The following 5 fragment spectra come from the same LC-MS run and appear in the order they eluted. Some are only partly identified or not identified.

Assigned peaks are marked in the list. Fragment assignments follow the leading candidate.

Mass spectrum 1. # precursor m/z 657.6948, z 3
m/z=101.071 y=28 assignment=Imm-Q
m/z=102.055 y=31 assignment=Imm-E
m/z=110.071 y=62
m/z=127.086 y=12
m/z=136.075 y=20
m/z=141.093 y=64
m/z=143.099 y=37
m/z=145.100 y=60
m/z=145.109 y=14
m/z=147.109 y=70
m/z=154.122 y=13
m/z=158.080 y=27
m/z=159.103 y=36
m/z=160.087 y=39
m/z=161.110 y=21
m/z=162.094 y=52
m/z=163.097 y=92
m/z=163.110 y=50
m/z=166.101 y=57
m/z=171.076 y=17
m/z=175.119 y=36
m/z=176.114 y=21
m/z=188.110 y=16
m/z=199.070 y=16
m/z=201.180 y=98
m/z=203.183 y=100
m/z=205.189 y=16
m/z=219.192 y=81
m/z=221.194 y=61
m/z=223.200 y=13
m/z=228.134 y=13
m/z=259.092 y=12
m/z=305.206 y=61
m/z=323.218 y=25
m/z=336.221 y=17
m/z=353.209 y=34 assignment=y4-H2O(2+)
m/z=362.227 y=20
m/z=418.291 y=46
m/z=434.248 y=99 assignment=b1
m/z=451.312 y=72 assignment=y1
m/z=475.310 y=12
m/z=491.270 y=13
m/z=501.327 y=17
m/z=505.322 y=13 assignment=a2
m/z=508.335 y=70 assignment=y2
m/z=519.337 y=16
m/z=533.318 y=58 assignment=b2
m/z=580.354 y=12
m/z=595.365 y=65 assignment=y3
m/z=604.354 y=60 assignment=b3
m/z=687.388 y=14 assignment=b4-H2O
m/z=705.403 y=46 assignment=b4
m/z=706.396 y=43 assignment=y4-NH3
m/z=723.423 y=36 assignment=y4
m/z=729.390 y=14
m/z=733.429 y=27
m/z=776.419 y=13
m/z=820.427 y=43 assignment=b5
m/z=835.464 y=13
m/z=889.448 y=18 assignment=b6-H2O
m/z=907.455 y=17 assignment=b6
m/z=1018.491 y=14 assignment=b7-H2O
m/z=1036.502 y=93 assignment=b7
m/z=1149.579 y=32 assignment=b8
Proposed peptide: [+304.2054]-EVATN[+0.9840]SELVQSGK[+304.2054]
P(correct): 99%
Calculated mass: 1970.0782 Da | Order not shown by the fragments: none

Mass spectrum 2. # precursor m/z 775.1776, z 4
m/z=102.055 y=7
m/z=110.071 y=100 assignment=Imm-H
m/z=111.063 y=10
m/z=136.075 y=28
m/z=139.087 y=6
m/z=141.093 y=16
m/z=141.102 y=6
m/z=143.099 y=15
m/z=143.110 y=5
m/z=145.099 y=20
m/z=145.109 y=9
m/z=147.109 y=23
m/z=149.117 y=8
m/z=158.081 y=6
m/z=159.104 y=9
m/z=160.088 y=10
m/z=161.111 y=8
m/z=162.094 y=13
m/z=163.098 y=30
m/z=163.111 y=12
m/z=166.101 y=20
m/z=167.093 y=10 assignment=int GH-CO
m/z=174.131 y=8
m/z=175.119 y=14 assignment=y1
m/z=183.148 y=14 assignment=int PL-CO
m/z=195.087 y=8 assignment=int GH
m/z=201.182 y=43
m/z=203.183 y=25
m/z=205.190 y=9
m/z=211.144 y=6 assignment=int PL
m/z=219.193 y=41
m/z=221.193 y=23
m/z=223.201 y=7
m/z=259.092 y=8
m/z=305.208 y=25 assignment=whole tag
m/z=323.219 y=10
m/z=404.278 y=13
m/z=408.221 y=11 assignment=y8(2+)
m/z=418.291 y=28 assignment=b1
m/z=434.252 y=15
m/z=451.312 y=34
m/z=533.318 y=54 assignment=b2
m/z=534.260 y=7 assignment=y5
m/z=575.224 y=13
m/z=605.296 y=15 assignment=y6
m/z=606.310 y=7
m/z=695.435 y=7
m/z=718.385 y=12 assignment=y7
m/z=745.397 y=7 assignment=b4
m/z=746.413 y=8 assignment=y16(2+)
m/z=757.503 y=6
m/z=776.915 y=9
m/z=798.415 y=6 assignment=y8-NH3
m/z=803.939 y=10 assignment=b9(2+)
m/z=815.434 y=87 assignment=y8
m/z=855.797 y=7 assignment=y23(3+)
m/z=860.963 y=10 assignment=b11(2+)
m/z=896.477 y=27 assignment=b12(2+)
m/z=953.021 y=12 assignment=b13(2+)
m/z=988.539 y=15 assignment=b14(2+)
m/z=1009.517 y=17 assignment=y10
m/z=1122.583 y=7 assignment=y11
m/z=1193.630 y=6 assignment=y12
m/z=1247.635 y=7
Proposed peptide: [+304.2054]-LDPDK[+304.2054]TNVN[+0.9840]GGAIALGHPLATSGNR
P(correct): 80%
Alternative assignments: [+304.2054]-LDPDK[+304.2054]TN[+0.9840]VNGGAIALGHPLATSGNR (prob. 15%)
The fragments leave the site open.

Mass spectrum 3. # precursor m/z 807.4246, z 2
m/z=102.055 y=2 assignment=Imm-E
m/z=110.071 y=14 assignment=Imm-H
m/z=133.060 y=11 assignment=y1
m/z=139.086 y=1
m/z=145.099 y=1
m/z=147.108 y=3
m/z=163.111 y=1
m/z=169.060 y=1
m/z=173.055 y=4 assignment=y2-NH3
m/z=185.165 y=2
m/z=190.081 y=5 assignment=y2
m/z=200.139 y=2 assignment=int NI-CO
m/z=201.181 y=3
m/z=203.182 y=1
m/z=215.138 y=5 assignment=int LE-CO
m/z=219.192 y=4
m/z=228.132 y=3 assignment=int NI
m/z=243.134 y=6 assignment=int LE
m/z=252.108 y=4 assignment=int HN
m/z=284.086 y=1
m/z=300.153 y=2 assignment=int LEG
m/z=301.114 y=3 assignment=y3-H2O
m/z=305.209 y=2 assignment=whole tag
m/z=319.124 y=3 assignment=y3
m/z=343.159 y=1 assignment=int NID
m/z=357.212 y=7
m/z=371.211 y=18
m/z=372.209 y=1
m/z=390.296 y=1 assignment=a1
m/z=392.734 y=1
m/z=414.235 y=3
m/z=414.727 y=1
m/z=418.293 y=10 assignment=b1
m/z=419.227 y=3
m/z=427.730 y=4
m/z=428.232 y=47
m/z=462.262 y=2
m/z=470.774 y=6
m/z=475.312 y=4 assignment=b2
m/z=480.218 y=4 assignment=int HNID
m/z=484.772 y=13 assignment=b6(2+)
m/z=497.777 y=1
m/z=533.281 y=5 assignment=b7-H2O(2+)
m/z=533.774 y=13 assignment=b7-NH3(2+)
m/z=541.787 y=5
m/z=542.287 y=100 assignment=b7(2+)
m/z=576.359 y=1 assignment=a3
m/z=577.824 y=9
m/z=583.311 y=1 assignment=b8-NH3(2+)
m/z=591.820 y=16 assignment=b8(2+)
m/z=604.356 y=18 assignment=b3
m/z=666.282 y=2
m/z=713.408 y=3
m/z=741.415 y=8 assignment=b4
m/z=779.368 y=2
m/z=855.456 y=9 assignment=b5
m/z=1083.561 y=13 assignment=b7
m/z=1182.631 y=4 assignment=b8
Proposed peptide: [+304.2054]-LGEHNIDVLEGN
P(correct): 99%
Calculated mass: 1612.8364 Da | Specificity: one end was not made by the enzyme | Order not shown by the fragments: none

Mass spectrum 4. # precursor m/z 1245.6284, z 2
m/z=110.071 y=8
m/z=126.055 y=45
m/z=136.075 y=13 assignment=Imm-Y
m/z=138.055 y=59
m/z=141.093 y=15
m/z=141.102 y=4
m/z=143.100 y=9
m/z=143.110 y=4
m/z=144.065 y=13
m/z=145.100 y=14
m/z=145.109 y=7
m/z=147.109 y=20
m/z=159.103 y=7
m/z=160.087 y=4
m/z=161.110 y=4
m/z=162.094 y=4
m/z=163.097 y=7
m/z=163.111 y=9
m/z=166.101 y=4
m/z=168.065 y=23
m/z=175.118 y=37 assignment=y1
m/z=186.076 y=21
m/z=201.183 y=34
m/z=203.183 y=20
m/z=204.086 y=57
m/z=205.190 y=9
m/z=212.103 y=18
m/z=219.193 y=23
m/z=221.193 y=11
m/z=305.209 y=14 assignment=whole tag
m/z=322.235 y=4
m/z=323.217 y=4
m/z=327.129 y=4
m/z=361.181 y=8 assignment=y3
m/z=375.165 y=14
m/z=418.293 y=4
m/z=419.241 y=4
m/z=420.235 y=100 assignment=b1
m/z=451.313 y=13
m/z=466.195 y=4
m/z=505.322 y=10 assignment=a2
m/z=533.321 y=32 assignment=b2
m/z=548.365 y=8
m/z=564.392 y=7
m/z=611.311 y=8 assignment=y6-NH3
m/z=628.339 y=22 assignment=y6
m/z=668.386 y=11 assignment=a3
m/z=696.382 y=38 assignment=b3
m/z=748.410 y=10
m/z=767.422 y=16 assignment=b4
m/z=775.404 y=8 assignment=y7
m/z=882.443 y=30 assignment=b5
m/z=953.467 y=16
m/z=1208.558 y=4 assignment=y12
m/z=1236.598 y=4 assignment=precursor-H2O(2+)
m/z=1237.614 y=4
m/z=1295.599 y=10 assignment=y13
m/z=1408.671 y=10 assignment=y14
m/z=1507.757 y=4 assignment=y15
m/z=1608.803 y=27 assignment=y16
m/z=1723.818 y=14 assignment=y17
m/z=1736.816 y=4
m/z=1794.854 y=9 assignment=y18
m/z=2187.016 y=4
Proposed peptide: [+304.2054]-DLYAN[+0.9840]TVLSGGSTMFPGIADR
P(correct): 99%
Calculated mass: 2489.2415 Da | Order not shown by the fragments: G10-M14, P16-I18, A19-D20

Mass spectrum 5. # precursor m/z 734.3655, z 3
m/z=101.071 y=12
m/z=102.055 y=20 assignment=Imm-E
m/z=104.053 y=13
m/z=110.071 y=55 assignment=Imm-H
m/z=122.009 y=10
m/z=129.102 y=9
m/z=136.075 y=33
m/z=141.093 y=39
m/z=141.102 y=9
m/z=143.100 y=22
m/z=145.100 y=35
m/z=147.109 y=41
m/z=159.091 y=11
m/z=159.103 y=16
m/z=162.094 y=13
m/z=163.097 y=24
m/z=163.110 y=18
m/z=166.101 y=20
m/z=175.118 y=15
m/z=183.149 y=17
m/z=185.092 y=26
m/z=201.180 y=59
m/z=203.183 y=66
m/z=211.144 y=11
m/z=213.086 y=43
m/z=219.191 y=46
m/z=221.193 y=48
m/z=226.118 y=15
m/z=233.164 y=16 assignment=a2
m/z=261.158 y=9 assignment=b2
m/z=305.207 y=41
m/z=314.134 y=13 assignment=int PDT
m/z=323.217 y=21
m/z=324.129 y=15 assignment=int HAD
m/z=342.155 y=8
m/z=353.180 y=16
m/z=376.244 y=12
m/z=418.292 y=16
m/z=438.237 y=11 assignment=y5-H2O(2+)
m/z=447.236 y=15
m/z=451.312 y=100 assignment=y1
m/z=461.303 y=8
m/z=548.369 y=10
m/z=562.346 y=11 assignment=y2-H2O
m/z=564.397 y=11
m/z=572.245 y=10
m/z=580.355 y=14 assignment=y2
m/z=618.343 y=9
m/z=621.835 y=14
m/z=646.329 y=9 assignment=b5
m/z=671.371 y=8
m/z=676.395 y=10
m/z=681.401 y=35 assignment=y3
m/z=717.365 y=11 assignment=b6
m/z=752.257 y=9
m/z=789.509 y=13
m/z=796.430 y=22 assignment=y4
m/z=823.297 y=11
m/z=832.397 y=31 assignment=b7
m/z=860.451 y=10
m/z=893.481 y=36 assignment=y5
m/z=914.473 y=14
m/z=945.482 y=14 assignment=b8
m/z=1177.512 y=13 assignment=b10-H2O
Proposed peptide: LFTFHADIC[+45.9877]TLPDTEK[+304.2054]
P(correct): 99%
Calculated mass: 2200.0851 Da | Order not shown by the fragments: L1-F2, T3-H5, C9-L11

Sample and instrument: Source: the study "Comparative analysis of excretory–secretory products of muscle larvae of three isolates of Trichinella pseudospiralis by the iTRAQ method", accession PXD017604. The sample was taken from Trichinella pseudospiralis. ES proteins digested enzymatically, labelled with iTRAQ (113/117 USA, 114/118 AUS, 115/119 RUS), pooled and fractionated; LC-MS/MS on Q Exactive. Sample conditions: material: excretory-secretory products of muscle larvae; time: muscle larva stage; isolates mixed: USA, Australia, Russia (2 channels each). Cleavage enzyme: trypsin. Note that the instrument was Q Exactive.